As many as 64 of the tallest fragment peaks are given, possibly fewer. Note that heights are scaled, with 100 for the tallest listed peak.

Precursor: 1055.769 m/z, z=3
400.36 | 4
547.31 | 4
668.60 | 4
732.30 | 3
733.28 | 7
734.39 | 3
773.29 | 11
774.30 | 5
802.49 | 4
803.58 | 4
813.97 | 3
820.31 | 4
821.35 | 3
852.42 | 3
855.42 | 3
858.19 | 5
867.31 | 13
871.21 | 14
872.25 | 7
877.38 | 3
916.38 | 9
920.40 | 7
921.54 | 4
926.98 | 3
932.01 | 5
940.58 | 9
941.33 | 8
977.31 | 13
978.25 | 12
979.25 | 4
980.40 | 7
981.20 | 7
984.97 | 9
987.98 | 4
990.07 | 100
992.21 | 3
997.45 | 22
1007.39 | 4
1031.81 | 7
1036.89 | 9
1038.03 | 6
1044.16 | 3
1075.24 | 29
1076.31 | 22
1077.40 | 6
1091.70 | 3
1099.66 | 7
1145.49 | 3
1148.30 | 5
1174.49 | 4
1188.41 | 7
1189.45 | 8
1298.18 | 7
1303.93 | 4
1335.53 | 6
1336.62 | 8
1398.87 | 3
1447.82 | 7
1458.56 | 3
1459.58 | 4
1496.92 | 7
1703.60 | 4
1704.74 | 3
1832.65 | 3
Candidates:
- (+229.16)-AVFGESGGGGGS(+79.97)GEDEQFLGFGS(+79.97)DEEVR | 50%
- (+229.16)-AVFGES(+79.97)GGGGGSGEDEQFLGFGS(+79.97)DEEVR | 45%
Protein match: Histone-lysine N-methyltransferase 2A (KMT2A, Q03164)
Precursor neutral mass: 3164.285 Da
Peak assignments (top candidate): {"b2": 400.36, "b3": 547.31, "y12++": 732.30, "b5": 733.28, "b5 M+1": 734.39, "y7-H3PO4": 773.29, "y7-H3PO4 M+1": 774.30, "b6": 820.31, "b6 M+1": 821.35, "b17-H3PO4++": 867.31, "y7": 871.21, "y7 M+1": 872.25, "b7": 877.38, "y8-H3PO4": 920.40, "y8-H3PO4 M+1": 921.54, "b18-H3PO4++": 940.58, "y9-H3PO4": 977.31, "b18-H2O++": 980.40, "b19-H3PO4++": 997.45, "b19-H2O++": 1036.89, "y9": 1075.24, "y9 M+1": 1076.31, "b12-H3PO4": 1174.49, "y10": 1188.41, "y11": 1335.53, "b14": 1458.56}

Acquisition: Sample: Homo sapiens. Recorded for this sample: strain: HEK293T; material: cells; extract: phosphopeptide enrichment (Fe-NTA); fraction: 3. Protein digestion was performed with trypsin. Recorded with CID fragmentation (instrument: Orbitrap Fusion Lumos). Fragment masses are of low resolution, good to about 0.5 m/z.